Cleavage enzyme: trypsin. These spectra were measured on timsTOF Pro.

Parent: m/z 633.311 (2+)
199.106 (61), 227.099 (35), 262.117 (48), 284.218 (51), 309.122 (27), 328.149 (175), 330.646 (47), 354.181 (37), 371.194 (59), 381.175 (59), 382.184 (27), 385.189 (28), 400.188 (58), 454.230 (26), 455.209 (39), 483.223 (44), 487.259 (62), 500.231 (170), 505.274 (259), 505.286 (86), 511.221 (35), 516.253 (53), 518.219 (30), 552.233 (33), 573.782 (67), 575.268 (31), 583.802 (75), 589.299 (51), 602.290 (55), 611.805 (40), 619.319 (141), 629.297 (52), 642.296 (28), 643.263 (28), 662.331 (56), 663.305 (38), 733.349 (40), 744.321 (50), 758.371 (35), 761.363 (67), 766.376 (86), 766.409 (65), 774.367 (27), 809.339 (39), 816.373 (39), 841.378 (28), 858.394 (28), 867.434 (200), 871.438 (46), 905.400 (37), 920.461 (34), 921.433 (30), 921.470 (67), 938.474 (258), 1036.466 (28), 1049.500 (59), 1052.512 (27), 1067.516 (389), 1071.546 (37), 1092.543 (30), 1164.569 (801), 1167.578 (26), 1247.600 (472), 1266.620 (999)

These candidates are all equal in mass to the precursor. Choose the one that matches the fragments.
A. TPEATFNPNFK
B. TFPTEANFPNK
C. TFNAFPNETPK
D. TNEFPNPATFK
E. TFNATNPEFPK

A, TPEATFNPNFK.

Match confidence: secure, 99%
Identified fragments:
199.106 → b(2)+
262.117 → internal-FN
328.149 → b(3)+
381.175 → b(4)-H2O+
500.231 → b(5)+
505.274 → y(4)+
573.782 → y(10)-H2O++
602.290 → y(5)-NH3+
619.319 → y(5)+
629.297 → b(6)-H2O+
744.321 → b(7)-NH3+
766.376 → y(6)+
841.378 → b(8)-NH3+
858.394 → b(8)+
867.434 → y(7)+
920.461 → y(8)-H2O+
921.433 → y(8)-NH3+
938.474 → y(8)+
1049.500 → y(9)-H2O+
1067.516 → y(9)+
1164.569 → y(10)+